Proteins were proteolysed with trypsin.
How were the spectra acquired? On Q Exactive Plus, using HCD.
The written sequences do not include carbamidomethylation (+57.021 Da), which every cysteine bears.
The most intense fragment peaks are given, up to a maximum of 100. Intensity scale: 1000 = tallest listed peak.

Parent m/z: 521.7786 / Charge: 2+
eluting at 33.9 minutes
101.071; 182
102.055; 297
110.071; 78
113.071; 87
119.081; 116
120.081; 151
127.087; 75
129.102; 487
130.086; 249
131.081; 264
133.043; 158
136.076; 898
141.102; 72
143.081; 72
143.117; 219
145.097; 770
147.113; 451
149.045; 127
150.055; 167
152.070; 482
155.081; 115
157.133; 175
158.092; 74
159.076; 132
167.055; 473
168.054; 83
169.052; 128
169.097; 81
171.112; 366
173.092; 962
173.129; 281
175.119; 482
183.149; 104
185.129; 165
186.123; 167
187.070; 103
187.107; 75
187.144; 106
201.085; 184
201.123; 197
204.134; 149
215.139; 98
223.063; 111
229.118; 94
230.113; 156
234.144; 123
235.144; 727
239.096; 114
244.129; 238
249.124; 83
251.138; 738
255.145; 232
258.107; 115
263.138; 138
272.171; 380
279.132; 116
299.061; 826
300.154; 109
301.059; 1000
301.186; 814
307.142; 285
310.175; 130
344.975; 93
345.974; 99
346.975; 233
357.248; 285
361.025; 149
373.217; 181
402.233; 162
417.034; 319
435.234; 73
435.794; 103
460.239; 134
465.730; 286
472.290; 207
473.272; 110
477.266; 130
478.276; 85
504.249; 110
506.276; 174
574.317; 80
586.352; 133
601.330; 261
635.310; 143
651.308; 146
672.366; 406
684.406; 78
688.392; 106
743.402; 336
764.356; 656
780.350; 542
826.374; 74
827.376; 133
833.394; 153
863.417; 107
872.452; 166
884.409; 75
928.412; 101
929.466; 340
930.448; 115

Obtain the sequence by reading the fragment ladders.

Given a precursor m/z of 521.7786 and a charge of 2+, the neutral mass equals 1041.543 Da.

Start at 19.018 (water plus a proton) and follow the y series from the C-terminus:
y1 175.119: +156.101 = R
y2 272.171: +97.052 = P
y3 373.217: +101.046 = T
y4 472.290: +99.073 = V
y5 601.330: +129.040 = E
y6 672.366: +71.036 = A
y7 743.402: +71.036 = A
y8 872.452: +129.050 = E
y9 929.466: +57.014 = G
Subtract the last y ion from the whole peptide (MH+): 113.08 = L/I

The b ions, taken from the N-terminus, build up from a proton (1.007):
b2 171.112: +170.105 = a gap (could be A + V, or G + L/I, in either order)
b3 300.154: +129.042 = E

So the match is LGEAAEVTPR, and its mass works out to 1041.545 Da. The mass differences alone cannot distinguish L from I.

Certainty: high
Fragment assignments:
102.06	immonium E
143.12	a2
158.09	y1-NH3
171.11	b2
175.12	y1
255.15	y2-NH3
272.17	y2
300.15	b3
373.22	y3
472.29	y4
601.33	y5
672.37	y6
743.40	y7
872.45	y8
929.47	y9